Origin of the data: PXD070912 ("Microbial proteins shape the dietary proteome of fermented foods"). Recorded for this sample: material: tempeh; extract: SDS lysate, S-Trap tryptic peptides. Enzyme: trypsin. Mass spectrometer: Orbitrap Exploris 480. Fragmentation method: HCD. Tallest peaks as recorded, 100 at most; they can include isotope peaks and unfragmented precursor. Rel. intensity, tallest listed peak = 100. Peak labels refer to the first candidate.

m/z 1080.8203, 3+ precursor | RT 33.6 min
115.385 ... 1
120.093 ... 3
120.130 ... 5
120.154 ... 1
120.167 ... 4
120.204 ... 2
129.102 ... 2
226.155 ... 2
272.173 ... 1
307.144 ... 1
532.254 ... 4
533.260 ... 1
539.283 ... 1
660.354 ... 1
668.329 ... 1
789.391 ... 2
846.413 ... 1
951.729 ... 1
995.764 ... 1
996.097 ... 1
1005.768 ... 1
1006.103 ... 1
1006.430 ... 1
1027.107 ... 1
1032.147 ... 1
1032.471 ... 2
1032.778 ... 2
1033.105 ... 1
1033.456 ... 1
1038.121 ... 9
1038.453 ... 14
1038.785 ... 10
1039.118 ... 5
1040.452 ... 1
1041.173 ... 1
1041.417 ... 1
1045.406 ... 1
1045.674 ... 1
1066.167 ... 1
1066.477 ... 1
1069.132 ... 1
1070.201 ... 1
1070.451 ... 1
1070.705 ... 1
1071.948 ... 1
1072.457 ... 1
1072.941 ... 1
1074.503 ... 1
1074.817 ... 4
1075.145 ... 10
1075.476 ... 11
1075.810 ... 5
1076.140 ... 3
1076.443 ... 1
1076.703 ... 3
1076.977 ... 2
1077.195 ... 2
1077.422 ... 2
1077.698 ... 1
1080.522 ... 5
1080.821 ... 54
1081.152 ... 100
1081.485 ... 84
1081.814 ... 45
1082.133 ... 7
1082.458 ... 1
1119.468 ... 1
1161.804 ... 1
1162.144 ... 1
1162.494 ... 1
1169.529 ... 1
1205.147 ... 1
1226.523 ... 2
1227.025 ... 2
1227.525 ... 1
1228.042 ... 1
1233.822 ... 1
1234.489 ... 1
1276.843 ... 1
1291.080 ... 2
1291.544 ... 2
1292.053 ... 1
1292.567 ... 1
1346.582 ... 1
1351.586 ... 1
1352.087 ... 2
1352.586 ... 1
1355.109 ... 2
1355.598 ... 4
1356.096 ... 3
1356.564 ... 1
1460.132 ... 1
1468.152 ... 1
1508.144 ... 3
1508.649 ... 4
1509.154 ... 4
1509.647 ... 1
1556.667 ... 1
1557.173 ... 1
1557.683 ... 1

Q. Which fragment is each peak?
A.
y(2)	307.144
y(4)	532.254
y(5)	660.354
y(6)	789.391
y(8)	1033.456
y(9)	1162.494
y(10)	1291.544
y(21)^2+	1351.586
y(24)^2+	1508.144
y(24)^3+	1005.768
y(25)^2+	1556.667
y(25)^3+	1038.121
b(2)	226.155
b(5)	539.283
b(6)	668.329
b(14)^2+	846.413
b(20)^2+	1226.523
b(22)^2+	1355.109
y(1)-H2O	129.102
b(22)-NH3^2+	1346.582
parent-H2O^3+	1074.817
parent-NH3^3+	1075.145
parent^3+	1080.821
y(4) isotope	533.260
y(24)^3+ isotope	1006.103
y(24)^3+ 2nd isotope	1006.430
y(25)^3+ isotope	1038.453
y(25)^3+ 2nd isotope	1038.785
y(25)^3+ 3rd isotope	1039.118
parent-NH3^3+ isotope	1075.476
parent-NH3^3+ 2nd isotope	1075.810
parent-NH3^3+ 3rd isotope	1076.140
parent^3+ isotope	1081.152
parent^3+ 2nd isotope	1081.485
parent^3+ 3rd isotope	1081.814
b(20)^2+ isotope	1227.025
b(20)^2+ 2nd isotope	1227.525
y(21)^2+ isotope	1352.087
y(21)^2+ 2nd isotope	1352.586
y(24)^2+ isotope	1508.649
y(24)^2+ 2nd isotope	1509.154
y(24)^2+ 3rd isotope	1509.647
y(25)^2+ isotope	1557.173
y(25)^2+ 2nd isotope	1557.683

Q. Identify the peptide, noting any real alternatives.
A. KPPTDEQQQRPQEEEEEEEDEKPQC[+57.0215]K
Match probability: 99%